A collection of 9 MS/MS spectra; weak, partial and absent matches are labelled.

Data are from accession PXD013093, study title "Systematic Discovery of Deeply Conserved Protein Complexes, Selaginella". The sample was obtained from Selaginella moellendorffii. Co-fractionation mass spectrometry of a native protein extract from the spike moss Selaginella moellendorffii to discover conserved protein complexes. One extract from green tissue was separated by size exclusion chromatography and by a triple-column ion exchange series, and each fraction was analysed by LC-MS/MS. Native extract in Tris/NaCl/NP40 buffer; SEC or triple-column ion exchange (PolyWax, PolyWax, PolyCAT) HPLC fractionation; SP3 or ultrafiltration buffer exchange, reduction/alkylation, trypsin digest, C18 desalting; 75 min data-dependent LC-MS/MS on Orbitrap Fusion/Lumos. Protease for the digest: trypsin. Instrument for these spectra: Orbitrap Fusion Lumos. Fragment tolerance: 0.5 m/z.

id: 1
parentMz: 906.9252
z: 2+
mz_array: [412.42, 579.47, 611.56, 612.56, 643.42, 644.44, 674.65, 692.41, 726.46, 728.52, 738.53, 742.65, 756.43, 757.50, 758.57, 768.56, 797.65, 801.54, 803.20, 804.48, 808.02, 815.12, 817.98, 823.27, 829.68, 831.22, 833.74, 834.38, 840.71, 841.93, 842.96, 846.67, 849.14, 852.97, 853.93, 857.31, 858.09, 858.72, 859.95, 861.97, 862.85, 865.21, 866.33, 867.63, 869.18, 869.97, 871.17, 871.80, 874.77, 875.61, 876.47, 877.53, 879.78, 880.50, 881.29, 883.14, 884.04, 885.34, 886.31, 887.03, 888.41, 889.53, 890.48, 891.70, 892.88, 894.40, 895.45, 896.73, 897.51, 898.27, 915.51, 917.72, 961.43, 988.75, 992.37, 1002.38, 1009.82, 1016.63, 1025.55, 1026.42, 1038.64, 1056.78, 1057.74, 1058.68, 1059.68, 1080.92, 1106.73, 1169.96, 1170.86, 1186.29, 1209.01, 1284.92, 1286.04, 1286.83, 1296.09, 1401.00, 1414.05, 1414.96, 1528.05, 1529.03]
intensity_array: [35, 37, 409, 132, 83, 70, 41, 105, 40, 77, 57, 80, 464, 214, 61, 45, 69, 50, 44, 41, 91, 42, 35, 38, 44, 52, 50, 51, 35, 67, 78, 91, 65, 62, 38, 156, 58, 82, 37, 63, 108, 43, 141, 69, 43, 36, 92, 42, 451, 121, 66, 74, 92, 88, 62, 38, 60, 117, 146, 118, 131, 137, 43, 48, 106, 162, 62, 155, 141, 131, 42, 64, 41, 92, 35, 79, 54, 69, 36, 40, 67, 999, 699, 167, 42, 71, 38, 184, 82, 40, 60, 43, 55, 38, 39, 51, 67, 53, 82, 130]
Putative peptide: M[+15.9949]HNEDIPTGGAFGGPPAK selected as M+1 - 99%
Chemical formula: C78H118N22O26S
Calculated mass: 1810.8308 Da
Intensity explained: 32%
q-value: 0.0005
Matched peaks:
y4: 412.42
b5: 643.42
a6: 728.52
b6-H2O: 738.53
b6: 756.43
b6 isotope: 757.50
y9: 801.54
y10: 858.72
y12-H2O: 1038.64
y12: 1056.78
y12 isotope: 1057.74
y13: 1169.96
y13 isotope: 1170.86
y14: 1284.92
y16: 1528.05

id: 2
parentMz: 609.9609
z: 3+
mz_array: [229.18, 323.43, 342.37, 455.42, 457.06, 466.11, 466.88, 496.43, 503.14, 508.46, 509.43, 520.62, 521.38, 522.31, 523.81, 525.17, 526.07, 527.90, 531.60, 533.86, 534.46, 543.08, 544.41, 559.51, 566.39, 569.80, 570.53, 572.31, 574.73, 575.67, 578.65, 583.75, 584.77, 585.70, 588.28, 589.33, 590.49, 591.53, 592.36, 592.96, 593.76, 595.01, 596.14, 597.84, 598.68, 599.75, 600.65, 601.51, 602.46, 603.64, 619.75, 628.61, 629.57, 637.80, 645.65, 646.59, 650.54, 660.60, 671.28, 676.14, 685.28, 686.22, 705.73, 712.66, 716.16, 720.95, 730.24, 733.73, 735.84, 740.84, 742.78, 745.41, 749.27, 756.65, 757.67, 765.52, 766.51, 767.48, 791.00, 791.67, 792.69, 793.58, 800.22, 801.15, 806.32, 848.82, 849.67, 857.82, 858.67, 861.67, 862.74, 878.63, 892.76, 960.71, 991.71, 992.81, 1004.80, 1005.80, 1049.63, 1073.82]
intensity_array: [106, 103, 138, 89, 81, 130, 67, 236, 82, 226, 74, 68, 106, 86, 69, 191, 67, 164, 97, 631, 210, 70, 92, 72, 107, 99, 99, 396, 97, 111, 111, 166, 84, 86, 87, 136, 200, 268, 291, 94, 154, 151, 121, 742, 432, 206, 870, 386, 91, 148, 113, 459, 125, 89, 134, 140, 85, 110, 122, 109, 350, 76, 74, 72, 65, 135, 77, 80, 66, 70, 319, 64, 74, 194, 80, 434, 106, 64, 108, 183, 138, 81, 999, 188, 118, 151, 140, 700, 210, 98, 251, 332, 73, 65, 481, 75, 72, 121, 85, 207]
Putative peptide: LDDDLGHTVTDHGIYR selected as M+1 - 99%
Chemical formula: C78H119N23O28
Calculated mass: 1825.8595 Da
Intensity explained: 27%
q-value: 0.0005
Matched peaks:
b2: 229.18
y4: 508.46
y4 isotope: 509.43
y9++: 531.60
y14+++: 533.86
b10++: 534.46
b5: 572.31
y11++: 628.61
b12++: 660.60
y12++: 685.28
y13++: 742.78
b14++: 745.41
y14++: 800.22
y15++: 857.82

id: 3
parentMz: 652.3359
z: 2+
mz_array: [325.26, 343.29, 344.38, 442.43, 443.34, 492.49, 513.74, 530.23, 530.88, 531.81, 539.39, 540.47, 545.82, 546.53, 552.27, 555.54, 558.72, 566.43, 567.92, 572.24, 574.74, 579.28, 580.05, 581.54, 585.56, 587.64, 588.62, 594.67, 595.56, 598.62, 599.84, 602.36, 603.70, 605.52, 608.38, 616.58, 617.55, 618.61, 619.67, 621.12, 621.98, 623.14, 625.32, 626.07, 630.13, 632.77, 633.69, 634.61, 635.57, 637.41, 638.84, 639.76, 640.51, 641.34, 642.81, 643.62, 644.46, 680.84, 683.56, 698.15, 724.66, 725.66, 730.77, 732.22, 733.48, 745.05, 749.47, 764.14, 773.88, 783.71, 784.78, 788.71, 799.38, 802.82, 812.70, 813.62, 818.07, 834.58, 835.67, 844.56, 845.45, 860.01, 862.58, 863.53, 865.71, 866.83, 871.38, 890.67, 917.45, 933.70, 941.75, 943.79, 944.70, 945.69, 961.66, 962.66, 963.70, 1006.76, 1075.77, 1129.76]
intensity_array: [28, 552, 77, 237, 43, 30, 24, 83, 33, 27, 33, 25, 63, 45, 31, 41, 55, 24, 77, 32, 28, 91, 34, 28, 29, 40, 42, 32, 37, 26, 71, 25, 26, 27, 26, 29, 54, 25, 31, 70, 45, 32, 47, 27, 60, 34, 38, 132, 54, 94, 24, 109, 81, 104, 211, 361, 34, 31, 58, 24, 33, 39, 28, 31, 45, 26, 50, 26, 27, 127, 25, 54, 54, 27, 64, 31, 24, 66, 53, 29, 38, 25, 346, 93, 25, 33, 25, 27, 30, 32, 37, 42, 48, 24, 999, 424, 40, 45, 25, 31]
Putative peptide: GAYAEEQIVPAR - 99%
Chemical formula: C57H90N16O19
Calculated mass: 1302.6568 Da
Intensity explained: 46%
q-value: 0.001
Matched peaks:
y3: 343.29
y4: 442.43
y4 isotope: 443.34
b5: 492.49
y5: 555.54
p-H2O++: 643.62
y6: 683.56
b7: 749.47
b8-H2O: 844.56
b8-NH3: 845.45
b8: 862.58
b8 isotope: 863.53
b9: 961.66
b9 isotope: 962.66
b11: 1129.76

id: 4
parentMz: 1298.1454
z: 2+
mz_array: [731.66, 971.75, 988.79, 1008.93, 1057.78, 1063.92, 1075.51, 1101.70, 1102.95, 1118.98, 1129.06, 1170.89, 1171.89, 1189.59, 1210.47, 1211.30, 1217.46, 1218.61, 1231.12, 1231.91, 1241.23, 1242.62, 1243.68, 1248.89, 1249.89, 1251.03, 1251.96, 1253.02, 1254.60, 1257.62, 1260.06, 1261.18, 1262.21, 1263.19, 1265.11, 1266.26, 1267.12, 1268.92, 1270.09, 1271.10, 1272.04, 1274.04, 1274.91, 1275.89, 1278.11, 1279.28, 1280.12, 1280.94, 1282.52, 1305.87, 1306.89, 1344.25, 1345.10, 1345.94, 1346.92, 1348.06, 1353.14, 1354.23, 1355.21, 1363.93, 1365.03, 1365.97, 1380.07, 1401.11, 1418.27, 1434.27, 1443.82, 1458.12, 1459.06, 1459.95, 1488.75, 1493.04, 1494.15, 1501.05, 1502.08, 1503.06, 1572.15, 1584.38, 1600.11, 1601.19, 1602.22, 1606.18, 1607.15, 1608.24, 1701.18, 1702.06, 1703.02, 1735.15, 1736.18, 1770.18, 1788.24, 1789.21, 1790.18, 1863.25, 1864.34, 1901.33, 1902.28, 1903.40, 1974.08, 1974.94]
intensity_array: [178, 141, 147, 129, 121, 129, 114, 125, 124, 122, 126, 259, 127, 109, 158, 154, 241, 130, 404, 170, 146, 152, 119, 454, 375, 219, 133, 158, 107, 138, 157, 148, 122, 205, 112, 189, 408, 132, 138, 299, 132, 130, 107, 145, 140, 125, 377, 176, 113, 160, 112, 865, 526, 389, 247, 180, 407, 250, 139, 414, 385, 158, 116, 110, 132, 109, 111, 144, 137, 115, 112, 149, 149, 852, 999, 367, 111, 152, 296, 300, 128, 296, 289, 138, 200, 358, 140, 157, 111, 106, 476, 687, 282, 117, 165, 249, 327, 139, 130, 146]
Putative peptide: SSYNQLLSTVHDFIQETAIDPSK selected as M+2 - 90% or SSYN[+0.9840]QLLSTVHDFIQETAIDPSK selected as M+1 - 5%
Deamidation and a 13C precursor both add about 1 Da.
Chemical formula: C114H177N29O40
Calculated mass: 2592.2708 Da
Intensity explained: 34%
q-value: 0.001
Matched peaks (best match):
y7: 731.66
y9-NH3: 971.75
y9: 988.79
y20++: 1129.06
y21++: 1210.47
y11: 1248.89
y11 isotope: 1249.89
y12: 1363.93
y12 isotope: 1365.03
b13: 1493.04
b13 isotope: 1494.15
y13: 1501.05
y13 isotope: 1502.08
y14: 1600.11
y14 isotope: 1601.19
b14: 1606.18
b14 isotope: 1607.15
y15: 1701.18
y16-H2O: 1770.18
y16: 1788.24
b16: 1863.25
b16 isotope: 1864.34
y17: 1901.33
y17 isotope: 1902.28

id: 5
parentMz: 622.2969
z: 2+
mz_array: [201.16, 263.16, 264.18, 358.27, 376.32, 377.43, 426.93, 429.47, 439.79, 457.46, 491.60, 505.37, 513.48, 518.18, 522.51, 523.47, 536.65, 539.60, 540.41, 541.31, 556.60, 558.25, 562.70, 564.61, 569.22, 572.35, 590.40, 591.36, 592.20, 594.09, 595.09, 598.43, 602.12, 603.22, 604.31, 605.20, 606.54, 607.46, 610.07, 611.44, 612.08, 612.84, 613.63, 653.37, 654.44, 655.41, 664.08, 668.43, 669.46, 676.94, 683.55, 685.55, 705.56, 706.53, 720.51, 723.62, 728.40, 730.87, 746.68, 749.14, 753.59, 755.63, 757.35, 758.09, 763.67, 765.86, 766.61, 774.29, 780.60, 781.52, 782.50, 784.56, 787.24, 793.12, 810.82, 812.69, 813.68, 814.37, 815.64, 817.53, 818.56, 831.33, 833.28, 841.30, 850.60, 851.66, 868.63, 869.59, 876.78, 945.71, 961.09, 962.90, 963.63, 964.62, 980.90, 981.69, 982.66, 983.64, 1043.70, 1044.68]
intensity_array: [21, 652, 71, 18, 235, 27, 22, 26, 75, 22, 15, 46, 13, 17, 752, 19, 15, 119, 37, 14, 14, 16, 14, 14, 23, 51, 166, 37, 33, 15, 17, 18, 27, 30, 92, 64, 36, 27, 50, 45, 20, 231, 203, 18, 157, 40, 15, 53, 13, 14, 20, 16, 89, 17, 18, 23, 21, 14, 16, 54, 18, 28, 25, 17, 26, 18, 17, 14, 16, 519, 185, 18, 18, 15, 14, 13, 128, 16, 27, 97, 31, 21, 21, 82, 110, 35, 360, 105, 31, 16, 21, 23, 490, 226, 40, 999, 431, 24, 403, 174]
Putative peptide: SIPEYDYLPF - 99%
Chemical formula: C61H82N10O18
Calculated mass: 1242.5809 Da
Intensity explained: 57%
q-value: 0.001
Matched peaks:
b2: 201.16
y2: 263.16
y3: 376.32
y3 isotope: 377.43
y4: 539.60
y4 isotope: 540.41
b5-H2O: 572.35
b5: 590.40
b5 isotope: 591.36
y5: 654.44
y5 isotope: 655.41
b6: 705.56
b6 isotope: 706.53
y6: 817.53
y6 isotope: 818.56
b7-H2O: 850.60
b7-H2O isotope: 851.66
b7: 868.63
b7 isotope: 869.59
b8-H2O: 963.63
b8-H2O isotope: 964.62
b8: 981.69
b8 isotope: 982.66
y8: 1043.70
y8 isotope: 1044.68

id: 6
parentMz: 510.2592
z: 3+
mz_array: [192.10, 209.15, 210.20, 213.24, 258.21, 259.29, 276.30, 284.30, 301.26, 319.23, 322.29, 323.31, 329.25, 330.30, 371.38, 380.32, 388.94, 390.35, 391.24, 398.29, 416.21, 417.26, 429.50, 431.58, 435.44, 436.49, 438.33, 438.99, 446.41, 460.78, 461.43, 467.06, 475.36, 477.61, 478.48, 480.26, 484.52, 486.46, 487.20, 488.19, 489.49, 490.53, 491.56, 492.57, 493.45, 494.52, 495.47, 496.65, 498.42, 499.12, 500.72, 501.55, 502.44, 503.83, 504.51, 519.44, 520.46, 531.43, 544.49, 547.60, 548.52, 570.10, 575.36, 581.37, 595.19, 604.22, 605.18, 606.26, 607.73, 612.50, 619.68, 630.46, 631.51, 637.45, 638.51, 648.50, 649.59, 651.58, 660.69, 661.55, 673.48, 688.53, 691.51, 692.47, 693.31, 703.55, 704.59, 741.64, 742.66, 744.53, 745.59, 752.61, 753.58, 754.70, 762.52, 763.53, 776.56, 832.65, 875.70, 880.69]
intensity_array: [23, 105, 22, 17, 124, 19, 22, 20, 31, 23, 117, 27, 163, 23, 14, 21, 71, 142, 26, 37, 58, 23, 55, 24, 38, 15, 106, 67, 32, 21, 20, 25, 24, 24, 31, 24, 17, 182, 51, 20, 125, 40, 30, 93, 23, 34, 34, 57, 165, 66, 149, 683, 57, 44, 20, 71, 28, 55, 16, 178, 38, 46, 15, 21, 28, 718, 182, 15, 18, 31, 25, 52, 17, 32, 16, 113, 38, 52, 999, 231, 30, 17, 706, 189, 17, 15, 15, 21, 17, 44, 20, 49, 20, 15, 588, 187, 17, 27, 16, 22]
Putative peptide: AHILAMDKEEASGR selected as M+1 - 99%
Chemical formula: C63H106N20O22S
Calculated mass: 1526.7511 Da
Intensity explained: 34%
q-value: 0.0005
Matched peaks:
b2: 209.15
b3: 322.29
y4: 390.35
y4 isotope: 391.24
b4: 435.44
b4 isotope: 436.49
y13+++: 486.46
y5: 519.44
y5 isotope: 520.46
y10++: 547.60
y11++: 604.22
b6: 637.45
b6 isotope: 638.51
y6: 648.50
y6 isotope: 649.59
y12++: 660.69
b7: 752.61
b7 isotope: 753.58
b8: 880.69

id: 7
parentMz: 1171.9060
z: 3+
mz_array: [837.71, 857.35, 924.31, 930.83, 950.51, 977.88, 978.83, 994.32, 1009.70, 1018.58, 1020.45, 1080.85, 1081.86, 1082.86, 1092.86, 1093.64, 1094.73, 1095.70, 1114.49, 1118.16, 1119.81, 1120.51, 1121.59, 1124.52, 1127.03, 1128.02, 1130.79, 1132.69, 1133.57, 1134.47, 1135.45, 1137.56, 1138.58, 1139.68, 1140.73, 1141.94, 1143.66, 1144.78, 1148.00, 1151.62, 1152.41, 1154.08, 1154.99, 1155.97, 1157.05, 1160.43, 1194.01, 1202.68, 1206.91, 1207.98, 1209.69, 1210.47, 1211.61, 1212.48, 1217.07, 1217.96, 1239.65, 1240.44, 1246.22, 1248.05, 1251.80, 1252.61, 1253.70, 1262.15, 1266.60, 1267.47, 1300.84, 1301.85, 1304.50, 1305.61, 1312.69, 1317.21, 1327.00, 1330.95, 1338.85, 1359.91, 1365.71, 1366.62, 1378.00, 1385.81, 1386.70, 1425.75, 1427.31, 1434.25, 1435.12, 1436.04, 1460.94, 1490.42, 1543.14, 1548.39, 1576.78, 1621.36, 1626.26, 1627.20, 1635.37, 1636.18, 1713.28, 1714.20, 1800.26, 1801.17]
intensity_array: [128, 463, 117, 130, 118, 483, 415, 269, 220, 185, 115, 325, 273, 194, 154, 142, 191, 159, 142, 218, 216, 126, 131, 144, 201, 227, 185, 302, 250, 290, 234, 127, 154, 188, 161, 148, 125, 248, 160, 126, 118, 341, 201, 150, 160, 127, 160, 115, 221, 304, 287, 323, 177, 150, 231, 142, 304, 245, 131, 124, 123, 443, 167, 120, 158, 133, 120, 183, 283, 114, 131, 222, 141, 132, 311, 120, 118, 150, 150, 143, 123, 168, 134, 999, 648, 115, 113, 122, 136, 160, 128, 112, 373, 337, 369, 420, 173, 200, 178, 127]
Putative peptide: GVNFDLPHTIASGTQN[+0.9840]FPGVEHIAGDMFESVPK selected as M+1 - 40% or GVNFDLPHTIASGTQ[+0.9840]NFPGVEHIAGDMFESVPK selected as M+1 - 5%
Matched peaks (best match):
y16++: 857.35
b19++: 977.88
y23++: 1210.47
b23++: 1217.07
b12 or b24++: 1252.61
y24++: 1266.60
y25++: 1317.21
b26++: 1338.85
y26++: 1385.81
y27++: 1434.25
y29++: 1548.39
b31-H2O++: 1626.26
b31++: 1635.37

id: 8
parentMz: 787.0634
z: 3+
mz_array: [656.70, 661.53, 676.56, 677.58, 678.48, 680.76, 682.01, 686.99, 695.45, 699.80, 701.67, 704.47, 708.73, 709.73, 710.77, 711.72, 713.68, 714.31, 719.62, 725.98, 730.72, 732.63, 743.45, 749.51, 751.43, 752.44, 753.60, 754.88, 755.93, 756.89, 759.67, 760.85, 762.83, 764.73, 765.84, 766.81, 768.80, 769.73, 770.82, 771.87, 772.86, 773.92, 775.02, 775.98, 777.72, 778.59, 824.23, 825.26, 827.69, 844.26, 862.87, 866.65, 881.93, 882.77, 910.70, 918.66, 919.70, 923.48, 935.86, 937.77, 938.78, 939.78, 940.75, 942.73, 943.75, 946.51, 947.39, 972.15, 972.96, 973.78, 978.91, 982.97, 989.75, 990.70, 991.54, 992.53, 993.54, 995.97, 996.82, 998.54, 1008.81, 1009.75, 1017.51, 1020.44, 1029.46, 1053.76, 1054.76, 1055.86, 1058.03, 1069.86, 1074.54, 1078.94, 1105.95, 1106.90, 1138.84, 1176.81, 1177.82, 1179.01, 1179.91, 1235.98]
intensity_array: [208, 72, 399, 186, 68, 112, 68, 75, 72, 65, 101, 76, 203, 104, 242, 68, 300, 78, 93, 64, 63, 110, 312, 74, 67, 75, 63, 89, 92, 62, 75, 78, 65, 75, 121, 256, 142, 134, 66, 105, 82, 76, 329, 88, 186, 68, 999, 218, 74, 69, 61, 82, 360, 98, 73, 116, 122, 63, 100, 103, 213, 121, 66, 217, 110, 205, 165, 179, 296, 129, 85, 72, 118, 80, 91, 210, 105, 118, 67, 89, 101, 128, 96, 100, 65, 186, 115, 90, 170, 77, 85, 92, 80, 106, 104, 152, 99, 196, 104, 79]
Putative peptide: unidentified

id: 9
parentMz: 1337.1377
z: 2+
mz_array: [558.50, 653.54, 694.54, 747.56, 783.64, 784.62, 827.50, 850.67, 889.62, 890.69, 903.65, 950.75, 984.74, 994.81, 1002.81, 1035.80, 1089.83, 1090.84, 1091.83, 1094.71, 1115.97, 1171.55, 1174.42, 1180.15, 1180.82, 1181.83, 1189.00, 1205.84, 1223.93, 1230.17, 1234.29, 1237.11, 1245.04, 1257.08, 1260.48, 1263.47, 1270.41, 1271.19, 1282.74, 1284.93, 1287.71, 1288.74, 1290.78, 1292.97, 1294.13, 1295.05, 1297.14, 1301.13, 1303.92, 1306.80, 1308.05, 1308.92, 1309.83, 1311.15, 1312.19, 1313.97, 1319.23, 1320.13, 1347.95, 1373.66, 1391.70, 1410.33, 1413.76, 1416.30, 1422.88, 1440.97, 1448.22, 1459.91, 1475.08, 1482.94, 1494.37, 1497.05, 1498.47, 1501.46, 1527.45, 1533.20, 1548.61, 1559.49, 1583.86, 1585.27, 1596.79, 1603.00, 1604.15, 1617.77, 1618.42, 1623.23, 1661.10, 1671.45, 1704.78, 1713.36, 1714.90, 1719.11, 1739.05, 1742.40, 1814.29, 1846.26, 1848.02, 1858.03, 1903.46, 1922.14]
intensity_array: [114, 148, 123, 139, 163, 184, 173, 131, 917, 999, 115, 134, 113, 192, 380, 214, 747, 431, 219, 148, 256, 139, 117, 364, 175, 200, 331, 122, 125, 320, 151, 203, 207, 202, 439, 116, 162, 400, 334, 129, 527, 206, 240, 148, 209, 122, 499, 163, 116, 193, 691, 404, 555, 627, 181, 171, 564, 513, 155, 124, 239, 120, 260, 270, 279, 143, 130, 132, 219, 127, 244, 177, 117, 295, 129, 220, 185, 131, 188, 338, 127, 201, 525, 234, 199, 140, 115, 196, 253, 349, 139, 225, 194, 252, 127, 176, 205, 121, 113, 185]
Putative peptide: SQVFTTYQDQQSAVSIHVYEGER selected as M+1 - 98%
Chemical formula: C116H174N32O41
Calculated mass: 2671.2514 Da
Intensity explained: 21%
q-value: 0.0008
Matched peaks:
y5: 653.54
b7: 827.50
y7: 889.62
y8-H2O: 984.74
y8: 1002.81
y9: 1089.83
y9 isotope: 1090.84
b10-H2O: 1180.82
b10-NH3: 1181.83
y10: 1189.00
b11-NH3: 1309.83
b12: 1413.76
y13: 1475.08
b14: 1583.86
y14: 1603.00
y16: 1846.26